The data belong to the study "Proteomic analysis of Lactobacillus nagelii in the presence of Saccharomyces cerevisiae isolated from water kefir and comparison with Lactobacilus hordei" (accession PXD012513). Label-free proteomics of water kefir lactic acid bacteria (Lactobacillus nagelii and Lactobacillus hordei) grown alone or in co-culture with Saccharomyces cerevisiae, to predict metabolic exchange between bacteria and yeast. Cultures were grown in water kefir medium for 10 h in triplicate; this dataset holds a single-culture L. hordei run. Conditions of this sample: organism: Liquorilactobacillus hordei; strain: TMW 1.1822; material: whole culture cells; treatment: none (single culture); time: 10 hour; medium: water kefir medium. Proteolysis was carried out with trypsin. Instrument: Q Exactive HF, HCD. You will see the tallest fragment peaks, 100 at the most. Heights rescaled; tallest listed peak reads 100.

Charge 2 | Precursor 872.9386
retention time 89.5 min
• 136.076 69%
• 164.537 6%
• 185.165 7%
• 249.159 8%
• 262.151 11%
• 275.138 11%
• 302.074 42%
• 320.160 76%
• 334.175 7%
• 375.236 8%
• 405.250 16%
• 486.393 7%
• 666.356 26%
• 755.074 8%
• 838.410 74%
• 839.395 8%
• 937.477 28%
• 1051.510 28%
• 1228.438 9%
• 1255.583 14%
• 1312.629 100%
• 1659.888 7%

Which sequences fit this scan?
* VGYIGGFNVGDQYLSR (secure)

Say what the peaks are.
y2 (262.151); y3 (375.236); y5 (666.356); y7 (838.410); y8 (937.477); y9 (1051.510); y11 (1255.583); y12 (1312.629); b3 (320.160); int GYI (334.175); Y immonium (136.076)

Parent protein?
Cardiolipin synthase (BSQ49_04705, A0A3S6QNU8, Liquorilactobacillus hordei), residues 232 to 247.